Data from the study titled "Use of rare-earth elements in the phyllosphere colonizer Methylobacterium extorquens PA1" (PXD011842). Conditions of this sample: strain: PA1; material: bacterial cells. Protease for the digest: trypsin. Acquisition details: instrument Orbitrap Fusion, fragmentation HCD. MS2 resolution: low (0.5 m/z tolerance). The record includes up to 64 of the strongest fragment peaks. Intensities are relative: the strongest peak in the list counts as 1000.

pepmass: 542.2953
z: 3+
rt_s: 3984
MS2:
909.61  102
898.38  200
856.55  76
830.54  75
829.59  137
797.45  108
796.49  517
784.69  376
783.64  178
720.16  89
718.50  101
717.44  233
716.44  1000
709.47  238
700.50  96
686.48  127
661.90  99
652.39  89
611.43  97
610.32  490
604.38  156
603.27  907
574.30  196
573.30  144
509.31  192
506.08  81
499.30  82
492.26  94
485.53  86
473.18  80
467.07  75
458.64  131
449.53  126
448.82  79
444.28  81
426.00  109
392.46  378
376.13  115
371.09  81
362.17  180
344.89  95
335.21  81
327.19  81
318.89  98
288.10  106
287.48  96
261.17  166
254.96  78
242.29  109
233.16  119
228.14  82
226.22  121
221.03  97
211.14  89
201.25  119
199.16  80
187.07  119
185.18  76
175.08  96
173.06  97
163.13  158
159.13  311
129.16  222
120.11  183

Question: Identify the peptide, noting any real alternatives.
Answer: ARPYDILSVTFTNK, probability 99%

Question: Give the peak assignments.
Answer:
120.11	immonium F
129.16	y1-H2O
163.13	b3++
211.14	b2-NH3
228.14	b2
261.17	y2
362.17	y3
492.26	y4-NH3
509.31	y4
603.27	b5
604.38	b5 isotope
610.32	y5
611.43	y5 isotope
709.47	y6
716.44	b6
717.44	b6 isotope
796.49	y7
797.45	y7 isotope
829.59	b7
830.54	b7 isotope
909.61	y8